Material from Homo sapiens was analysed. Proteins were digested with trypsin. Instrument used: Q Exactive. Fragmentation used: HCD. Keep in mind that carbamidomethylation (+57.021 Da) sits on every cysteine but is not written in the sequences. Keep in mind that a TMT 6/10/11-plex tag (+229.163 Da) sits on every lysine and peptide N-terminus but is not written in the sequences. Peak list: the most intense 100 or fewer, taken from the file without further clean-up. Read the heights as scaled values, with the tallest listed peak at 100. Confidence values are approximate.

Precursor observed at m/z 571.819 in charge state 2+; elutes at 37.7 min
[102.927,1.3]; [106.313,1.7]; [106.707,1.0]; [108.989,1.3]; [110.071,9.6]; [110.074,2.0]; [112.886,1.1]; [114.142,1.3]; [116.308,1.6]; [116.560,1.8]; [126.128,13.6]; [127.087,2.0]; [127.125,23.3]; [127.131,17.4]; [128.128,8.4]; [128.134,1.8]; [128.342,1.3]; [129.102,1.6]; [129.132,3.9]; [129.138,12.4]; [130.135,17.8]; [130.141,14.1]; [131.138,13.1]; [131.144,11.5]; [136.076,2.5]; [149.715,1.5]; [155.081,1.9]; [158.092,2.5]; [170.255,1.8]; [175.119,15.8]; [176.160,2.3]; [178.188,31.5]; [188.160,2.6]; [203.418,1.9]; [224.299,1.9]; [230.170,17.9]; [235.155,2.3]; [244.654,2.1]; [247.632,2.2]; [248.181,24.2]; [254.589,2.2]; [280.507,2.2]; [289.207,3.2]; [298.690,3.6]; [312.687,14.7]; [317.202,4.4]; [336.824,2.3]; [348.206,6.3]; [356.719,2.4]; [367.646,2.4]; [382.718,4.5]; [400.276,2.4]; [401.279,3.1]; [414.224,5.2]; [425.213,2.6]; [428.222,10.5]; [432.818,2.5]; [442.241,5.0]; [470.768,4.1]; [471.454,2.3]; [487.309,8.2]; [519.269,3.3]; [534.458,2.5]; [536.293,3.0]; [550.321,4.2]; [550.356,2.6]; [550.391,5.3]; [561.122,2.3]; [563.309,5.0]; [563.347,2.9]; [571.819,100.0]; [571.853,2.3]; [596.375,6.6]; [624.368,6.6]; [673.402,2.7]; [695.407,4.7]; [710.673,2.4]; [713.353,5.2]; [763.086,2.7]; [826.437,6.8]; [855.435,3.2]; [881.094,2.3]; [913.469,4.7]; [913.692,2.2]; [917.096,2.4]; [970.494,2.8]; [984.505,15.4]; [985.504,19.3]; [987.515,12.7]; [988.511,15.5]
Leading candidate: SLGHACIR
Confidence: 0.99
Other candidates: n/a
Mods: only the fixed ones | Chemical formula: C45[13C]4H84N15[15N]O13S | Calculated monoisotopic mass: 1141.6229 Da | Intensity explained: 59% | Backbone bonds with an ion: 7 of 7 | Protein: Palmitoyl-protein thioesterase ABHD10, mitochondrial (ABHD10, Q9NUJ1) | Neutral mass: 1141.623 Da | Order not fixed by the main ion series: none
Labelled peaks:
* 110.071 = H immonium
* 126.128 = reporter
* 127.125 = reporter
* 127.131 = reporter
* 128.128 = reporter
* 128.134 = reporter
* 129.132 = reporter
* 129.138 = reporter
* 130.135 = reporter
* 130.141 = reporter
* 131.138 = reporter
* 131.144 = reporter
* 158.092 = y1-NH3
* 175.119 = y1
* 230.170 = intact tag
* 289.207 = a1
* 312.687 = b4++
* 317.202 = b1
* 348.206 = b5++
* 428.222 = b6++
* 487.309 = b3
* 519.269 = y4
* 563.309 = parent-NH3++
* 571.819 = parent++
* 596.375 = a4
* 624.368 = b4
* 695.407 = b5
* 713.353 = y6
* 826.437 = y7
* 855.435 = b6